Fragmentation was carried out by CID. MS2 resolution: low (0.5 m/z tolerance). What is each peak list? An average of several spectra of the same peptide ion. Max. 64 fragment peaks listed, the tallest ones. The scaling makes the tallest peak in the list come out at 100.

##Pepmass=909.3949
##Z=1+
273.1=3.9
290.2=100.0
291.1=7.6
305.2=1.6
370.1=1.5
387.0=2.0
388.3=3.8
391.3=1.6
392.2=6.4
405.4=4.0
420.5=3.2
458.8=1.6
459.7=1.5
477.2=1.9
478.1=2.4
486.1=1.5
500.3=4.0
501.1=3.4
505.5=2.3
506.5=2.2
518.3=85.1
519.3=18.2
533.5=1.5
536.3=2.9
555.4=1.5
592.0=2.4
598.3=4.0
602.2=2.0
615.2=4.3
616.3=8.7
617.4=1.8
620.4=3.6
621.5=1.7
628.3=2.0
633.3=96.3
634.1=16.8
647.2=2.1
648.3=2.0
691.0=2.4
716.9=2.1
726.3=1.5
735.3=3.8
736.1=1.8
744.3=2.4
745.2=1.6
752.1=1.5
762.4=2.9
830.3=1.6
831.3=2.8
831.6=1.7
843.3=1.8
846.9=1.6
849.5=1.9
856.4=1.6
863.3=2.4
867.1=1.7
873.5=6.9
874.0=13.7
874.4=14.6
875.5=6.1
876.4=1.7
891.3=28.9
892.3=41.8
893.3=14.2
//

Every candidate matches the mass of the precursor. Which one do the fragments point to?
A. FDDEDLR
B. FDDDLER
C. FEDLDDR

Answer: C
Match counts for b and y ions: 3 for A, 3 for B and 9 for C.

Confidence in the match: firm
Peak annotations: {"y_2": 290.2, "y_4": 518.3, "y_4 iso1": 519.3, "y_5-NH3": 616.3, "y_5-NH3 iso1": 617.4, "y_5": 633.3, "y_6": 762.4, "prec-H2O": 891.3}